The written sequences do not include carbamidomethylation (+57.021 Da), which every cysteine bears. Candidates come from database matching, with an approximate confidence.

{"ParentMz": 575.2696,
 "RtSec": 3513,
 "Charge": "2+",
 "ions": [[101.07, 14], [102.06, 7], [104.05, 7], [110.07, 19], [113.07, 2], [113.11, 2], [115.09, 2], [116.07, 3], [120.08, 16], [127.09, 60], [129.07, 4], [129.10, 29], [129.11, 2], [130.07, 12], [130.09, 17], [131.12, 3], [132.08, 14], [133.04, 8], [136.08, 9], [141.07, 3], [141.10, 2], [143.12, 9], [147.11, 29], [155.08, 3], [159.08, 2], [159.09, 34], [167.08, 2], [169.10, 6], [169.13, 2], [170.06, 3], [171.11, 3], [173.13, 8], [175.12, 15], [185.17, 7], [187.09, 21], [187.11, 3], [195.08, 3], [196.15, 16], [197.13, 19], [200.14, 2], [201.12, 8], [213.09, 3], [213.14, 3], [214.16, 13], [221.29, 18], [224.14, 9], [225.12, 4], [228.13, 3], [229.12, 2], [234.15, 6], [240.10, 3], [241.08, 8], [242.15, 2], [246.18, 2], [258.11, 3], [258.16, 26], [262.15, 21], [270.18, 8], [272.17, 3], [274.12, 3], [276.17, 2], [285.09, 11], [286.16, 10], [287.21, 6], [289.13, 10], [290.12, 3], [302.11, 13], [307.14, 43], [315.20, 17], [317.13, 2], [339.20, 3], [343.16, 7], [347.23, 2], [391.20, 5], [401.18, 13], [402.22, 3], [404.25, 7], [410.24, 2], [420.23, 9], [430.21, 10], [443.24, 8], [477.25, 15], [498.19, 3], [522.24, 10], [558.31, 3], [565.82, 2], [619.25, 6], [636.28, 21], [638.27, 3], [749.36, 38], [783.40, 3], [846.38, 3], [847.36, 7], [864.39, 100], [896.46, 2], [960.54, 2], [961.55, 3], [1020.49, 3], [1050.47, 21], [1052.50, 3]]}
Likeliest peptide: VWDLNMESR (confidence 0.99)
Monoisotopic mass: 1148.5284 Da; Precursor error: -3.3 ppm; Bonds covered: 8 of 8; Source protein: Serine/threonine-protein phosphatase 2A 55 kDa regulatory subunit B delta isoform (PPP2R2D, Q66LE6); Organism: Homo sapiens
Assigned peaks: 175.12 [y1] | 262.15 [y2] | 391.20 [y3] | 522.24 [y4] | 636.28 [y5] | 749.36 [y6] | 864.39 [y7] | 1050.47 [y8] | 286.16 [b2] | 401.18 [b3] | 619.25 [y5-17] | 846.38 [y7-18] | 847.36 [y7-17] | 258.16 [a2] | 343.16 [int DLN] | 102.06 [E immonium] | 104.05 [M immonium] | 129.11 [R immonium] | 159.09 [W immonium]

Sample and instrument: This one is from Homo sapiens. Conditions of this sample: material: kidney tissue; method: LC-MS/MS, Q Exactive HF. The protease here was trypsin. The experiment used HCD for fragmentation.